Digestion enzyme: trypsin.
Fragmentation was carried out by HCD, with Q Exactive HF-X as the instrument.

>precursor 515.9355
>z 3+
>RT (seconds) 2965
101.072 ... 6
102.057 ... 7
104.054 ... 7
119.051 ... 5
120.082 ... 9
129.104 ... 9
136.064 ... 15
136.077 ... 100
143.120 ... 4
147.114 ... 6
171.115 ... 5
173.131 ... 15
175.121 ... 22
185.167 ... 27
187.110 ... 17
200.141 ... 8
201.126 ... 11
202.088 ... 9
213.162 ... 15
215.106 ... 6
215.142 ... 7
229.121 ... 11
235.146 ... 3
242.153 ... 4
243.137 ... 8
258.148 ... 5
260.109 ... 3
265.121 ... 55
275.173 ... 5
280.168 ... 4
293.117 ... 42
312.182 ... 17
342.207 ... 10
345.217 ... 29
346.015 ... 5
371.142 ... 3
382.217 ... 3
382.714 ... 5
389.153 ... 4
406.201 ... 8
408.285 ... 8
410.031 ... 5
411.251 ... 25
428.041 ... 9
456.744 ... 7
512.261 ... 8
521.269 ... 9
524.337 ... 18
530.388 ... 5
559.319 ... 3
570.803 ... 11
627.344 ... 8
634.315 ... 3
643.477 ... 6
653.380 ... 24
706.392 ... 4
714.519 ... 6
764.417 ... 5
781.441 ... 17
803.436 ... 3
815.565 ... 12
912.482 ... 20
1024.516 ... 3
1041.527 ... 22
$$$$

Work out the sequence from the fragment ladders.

Precursor: m/z 515.9355; charge: 3+; neutral mass: 1544.785 Da.

Here is the y series, read from the C-terminus and starting from water plus a proton (19.018):
y1 175.121: +156.103 = R
y2 312.182: +137.061 = H
y3 411.251: +99.069 = V
y4 524.337: +113.086 = L/I
y5 653.380: +129.043 = E
y6 781.441: +128.061 = Q
y7 912.482: +131.041 = M
y8 1041.527: +129.045 = E
Last y ion to MH+: 504.26 = a gap, left open

b series, read from the N-terminus, beginning at a proton (1.007):
b2 293.117: +292.110 = tentatively E + Y, order unknown
b3 406.201: +113.084 = L/I
b5 634.315: +228.114 = tentatively D + L/I, or E + V, order unknown

Joining the ladders at b 406.201 and y 1041.527: 99.07 = V

Result: <292.110>LVEMQELVHR, incomplete where a mass is shown. Any L could be I.

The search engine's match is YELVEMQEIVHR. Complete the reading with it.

292.110: YE, 292.106 by calculation
The whole peptide comes to 1544.766 Da, against 1544.785 measured.

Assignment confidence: 0.99
Fragment ions: 136.077 is imm. Y, 265.121 is a2, 293.117 is b2, 185.167 is internal LV-CO, 411.251 is y3, 653.380 is y5, 175.121 is y1, 1041.527 is y8, 912.482 is y7, 524.337 is y4, 781.441 is y6, 312.182 is y2, 213.162 is internal LV, 229.121 is internal VE, 570.803 is y9 2+, 201.126 is internal VE-CO, 342.207 is internal ELV, 521.269 is y8 2+, 406.201 is b3, 512.261 is y8-H2O 2+, 627.344 is y10 2+, 243.137 is internal EL, 456.744 is y7 2+, 102.057 is imm. E, 104.054 is imm. M, 215.142 is internal EL-CO, 101.072 is imm. Q, 764.417 is y6-NH3, 382.714 is y6-NH3 2+, 389.153 is internal EMQ, 371.142 is internal EMQ-H2O, 382.217 is y6-H2O 2+, 260.109 is internal MQ, 634.315 is b5